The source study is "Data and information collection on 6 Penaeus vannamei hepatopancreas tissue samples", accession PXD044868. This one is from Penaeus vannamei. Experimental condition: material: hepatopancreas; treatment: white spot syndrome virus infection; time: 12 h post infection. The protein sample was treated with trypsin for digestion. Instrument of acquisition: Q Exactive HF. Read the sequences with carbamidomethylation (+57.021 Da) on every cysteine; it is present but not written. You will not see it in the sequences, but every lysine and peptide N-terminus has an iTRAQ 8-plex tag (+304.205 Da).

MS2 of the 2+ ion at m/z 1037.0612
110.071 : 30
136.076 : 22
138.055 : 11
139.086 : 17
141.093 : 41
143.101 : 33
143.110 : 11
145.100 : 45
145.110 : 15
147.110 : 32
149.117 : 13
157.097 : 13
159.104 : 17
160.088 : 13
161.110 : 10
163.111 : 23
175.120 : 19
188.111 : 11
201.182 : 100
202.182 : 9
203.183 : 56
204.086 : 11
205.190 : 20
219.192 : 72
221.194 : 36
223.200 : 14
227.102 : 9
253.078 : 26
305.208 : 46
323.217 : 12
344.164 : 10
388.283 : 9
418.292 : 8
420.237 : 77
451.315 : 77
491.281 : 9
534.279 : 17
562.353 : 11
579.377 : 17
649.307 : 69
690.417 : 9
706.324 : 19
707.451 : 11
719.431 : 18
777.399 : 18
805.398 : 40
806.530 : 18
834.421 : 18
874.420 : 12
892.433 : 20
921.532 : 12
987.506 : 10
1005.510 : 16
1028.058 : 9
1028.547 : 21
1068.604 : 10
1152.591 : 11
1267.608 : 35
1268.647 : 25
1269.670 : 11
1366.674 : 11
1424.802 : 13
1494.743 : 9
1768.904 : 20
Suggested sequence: DNDGVSLFDVQQK, near certain
Mods: only the fixed ones | Elemental formula: C76[13C]14H145N23[15N]2O30 | Calculated mass: 2072.1000 Da | Precursor error: +3.8 ppm | Bond coverage: 12 of 12 | Protein: Coatomer subunit alpha (C7M84_017565, A0A3R7NR42) | Species: Penaeus vannamei | Measured neutral mass: 2072.108 Da | Residues whose order the peaks leave open: none
Peak annotations: 420.237 b1; 451.315 y1; 534.279 b2; 562.353 y2-NH3; 579.377 y2; 649.307 b3; 690.417 y3-NH3; 706.324 b4; 777.399 a5; 805.398 b5; 874.420 b6-H2O; 892.433 b6; 921.532 y5; 987.506 b7-H2O; 1005.510 b7; 1028.058 precursor-H2O++; 1028.547 precursor-NH3++; 1068.604 y6; 1152.591 b8; 1267.608 b9; 1366.674 b10; 1424.802 y10; 1494.743 b11